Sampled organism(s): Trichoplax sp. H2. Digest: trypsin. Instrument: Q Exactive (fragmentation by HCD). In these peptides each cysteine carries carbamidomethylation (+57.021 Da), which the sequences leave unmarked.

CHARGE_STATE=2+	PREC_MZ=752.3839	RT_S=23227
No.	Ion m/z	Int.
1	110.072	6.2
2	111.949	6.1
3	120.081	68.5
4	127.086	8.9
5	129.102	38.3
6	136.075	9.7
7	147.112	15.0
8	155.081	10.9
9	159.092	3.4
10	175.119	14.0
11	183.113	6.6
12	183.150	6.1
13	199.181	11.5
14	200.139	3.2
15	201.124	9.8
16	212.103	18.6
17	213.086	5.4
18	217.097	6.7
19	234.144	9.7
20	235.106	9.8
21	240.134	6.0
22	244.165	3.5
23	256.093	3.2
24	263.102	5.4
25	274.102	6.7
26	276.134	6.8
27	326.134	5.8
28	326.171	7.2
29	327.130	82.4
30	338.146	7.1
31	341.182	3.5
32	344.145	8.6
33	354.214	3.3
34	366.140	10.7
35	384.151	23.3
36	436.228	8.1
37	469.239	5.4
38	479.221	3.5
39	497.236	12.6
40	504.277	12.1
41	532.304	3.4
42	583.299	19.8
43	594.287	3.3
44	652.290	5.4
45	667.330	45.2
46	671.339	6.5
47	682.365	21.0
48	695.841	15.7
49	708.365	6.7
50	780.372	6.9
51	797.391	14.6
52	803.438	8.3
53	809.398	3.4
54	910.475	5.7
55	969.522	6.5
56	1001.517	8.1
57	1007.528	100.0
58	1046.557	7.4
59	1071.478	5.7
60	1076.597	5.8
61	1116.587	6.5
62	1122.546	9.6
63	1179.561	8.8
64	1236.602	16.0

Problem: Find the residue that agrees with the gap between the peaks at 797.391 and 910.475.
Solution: The match is leucine or isoleucine (L/I): gap 113.084, residue mass 113.084.

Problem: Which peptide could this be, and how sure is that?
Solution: LGPGGDPIDVFFNR
Confidence in the match: almost certain

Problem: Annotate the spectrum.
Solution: 120.081 is Imm-F, 127.086 is internal-GP-CO, 155.081 is internal-GP, 175.119 is y1, 212.103 is internal-GPG, 213.086 is internal-DP, 326.171 is internal-DPI, 327.130 is internal-PGGD, 436.228 is y3, 469.239 is a6, 479.221 is b6-H2O, 497.236 is b6, 504.277 is y8^2, 583.299 is y4, 594.287 is b7, 667.330 is y12^2, 682.365 is y5, 695.841 is y13^2, 780.372 is y6-NH3, 797.391 is y6, 910.475 is y7, 1007.528 is y8, 1122.546 is y9, 1179.561 is y10, 1236.602 is y11